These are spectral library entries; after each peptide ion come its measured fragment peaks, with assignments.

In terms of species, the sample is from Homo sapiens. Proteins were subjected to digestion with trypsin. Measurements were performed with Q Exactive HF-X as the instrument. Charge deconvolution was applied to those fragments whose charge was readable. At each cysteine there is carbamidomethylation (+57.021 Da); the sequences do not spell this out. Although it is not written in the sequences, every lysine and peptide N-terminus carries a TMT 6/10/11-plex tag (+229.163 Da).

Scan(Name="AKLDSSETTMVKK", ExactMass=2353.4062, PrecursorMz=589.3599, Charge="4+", mz=np.array([110.07, 156.12, 173.15, 175.12, 176.16, 229.17, 230.17, 376.28, 576.41, 578.42, 657.47, 733.54, 743.56, 832.60, 886.58, 1008.68, 1023.10, 1161.69, 1165.74, 1189.69, 1290.73, 1312.72, 1373.77, 1391.79, 1439.85, 1468.85, 1610.95, 1767.08, 1970.14, 2041.17, 2046.18, 2126.26, 2180.28, 2183.29, 2197.43, 2198.30, 2311.40, 2337.41, 2354.55, 2355.42]), ab=np.array([61, 36, 52, 46, 36, 42, 525, 138, 39, 38, 80, 55, 37, 37, 355, 109, 44, 54, 58, 77, 47, 43, 48, 65, 69, 111, 359, 493, 43, 169, 110, 59, 59, 48, 51, 903, 37, 37, 48, 999]), label=["", "", "", "", "", "", "intact tag", "y1", "", "", "", "y2", "a3", "y3", "b4", "", "", "a7", "y6", "b7", "b8", "", "b9-H2O", "b9", "", "y9", "", "", "", "", "", "", "", "", "", "", "", "", "", ""])
Probability correct: 99%

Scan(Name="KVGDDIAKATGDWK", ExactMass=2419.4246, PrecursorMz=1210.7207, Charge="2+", mz=np.array([155.13, 156.12, 158.14, 173.15, 230.17, 376.28, 559.43, 562.36, 587.43, 658.50, 686.50, 734.40, 835.45, 858.55, 886.52, 906.49, 973.57, 1086.66, 1157.70, 1263.75, 1334.78, 1447.87, 1514.95, 1562.90, 1585.99, 1701.96, 1704.97, 1734.95, 1834.01, 1859.09, 2045.17, 2063.18, 2191.27, 2246.30, 2248.30, 2263.31, 2265.32, 2376.41, 2402.43, 2420.44]), ab=np.array([20, 22, 18, 31, 260, 82, 33, 351, 145, 22, 37, 32, 41, 142, 19, 49, 158, 29, 29, 32, 32, 101, 73, 88, 38, 26, 28, 39, 41, 316, 20, 21, 26, 34, 17, 97, 223, 19, 73, 999]), label=["", "", "", "", "intact tag", "y1", "a1", "y2", "b1", "a2", "b2", "y4", "y5", "b4", "", "y6", "b5", "b6", "b7", "y7", "y8", "y9", "b8", "y10", "b9", "", "", "y12", "y13", "b12", "b13", "", "", "", "", "", "", "", "", "prec"])
Probability correct: 99%

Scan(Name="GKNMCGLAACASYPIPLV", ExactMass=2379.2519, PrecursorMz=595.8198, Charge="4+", mz=np.array([110.07, 120.08, 133.04, 136.08, 183.15, 211.14, 230.17, 231.17, 301.10, 328.22, 376.28, 459.81, 475.35, 524.31, 758.49, 891.63, 919.62, 1004.71, 1021.57, 1032.71, 1049.56, 1078.59, 1103.74, 1106.59, 1162.78, 1190.78, 1191.68, 1219.67, 1237.72, 1288.73, 1290.71, 1361.75, 1426.80, 1430.77, 1443.80, 1493.78, 1521.78, 1592.81, 1661.84, 1679.85]), ab=np.array([181, 103, 152, 656, 664, 406, 340, 103, 133, 326, 224, 87, 91, 76, 95, 111, 311, 140, 89, 459, 190, 80, 414, 962, 147, 123, 535, 868, 84, 99, 999, 651, 95, 214, 81, 172, 256, 128, 438, 189]), label=["", "", "imm. C(cam)", "imm. Y", "internal PI-CO", "internal PI", "intact tag", "y2", "", "y3", "", "", "", "", "b3", "", "", "", "a5", "", "b5", "a6", "", "b6", "", "", "a7", "b7", "", "", "b8", "b9", "", "", "", "a10", "b10", "b11", "b12-H2O", "b12"])
Probability correct: 99%